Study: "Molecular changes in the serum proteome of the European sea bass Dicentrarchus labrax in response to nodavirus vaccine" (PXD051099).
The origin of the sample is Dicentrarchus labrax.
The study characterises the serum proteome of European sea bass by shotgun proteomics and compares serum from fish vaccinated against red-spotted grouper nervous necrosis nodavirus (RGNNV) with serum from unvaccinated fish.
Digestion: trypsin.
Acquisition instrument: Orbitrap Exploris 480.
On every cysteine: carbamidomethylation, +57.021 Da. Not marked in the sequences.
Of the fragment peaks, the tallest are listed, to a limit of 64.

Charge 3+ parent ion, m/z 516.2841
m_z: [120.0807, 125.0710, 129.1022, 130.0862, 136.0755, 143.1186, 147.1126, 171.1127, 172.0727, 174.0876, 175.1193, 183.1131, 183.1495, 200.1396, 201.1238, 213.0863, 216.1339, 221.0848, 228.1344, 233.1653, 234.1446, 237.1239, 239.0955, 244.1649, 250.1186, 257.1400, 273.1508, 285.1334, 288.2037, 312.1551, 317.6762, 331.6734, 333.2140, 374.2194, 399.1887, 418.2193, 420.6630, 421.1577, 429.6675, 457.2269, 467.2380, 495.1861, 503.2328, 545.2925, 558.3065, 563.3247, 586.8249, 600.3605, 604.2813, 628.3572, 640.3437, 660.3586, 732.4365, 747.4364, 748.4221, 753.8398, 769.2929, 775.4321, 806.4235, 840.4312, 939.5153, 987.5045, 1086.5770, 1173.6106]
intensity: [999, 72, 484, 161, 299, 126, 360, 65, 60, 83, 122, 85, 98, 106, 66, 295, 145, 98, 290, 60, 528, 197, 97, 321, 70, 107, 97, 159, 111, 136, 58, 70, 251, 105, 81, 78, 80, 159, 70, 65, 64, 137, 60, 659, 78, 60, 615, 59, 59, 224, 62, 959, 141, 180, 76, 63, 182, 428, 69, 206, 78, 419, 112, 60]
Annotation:
147.1126	y1+
234.1446	y2+
333.2140	y3+
545.2925	y5+
273.1508	y5++
586.8249	y11++
660.3586	y12++
228.1344	b3+
129.1022	y1-H2O+
130.0862	y1-NH3+
216.1339	y2-H2O+
200.1396	a3+
143.1186	internal GI-CO
171.1127	internal GI
213.0863	internal PD
312.1551	internal PDV
399.1887	internal PDVS
418.2193	internal FGGR
120.0807	imm(F)
Assignment: GGIFGGRFPIPDVSK
Confidence in the match: very high, 99%
Runners-up: none
Mods: none | Elemental formula: C72H111N19O19 | Precursor error: +0.1 ppm | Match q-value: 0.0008 | Protein match: Complement C4B (Chido/Rodgers blood group) (LOC127366977, A0A8C4ES51) | Observed mass: 1545.830 Da | Stretches of unproven order: G1-I3, G5-I10, P11-D12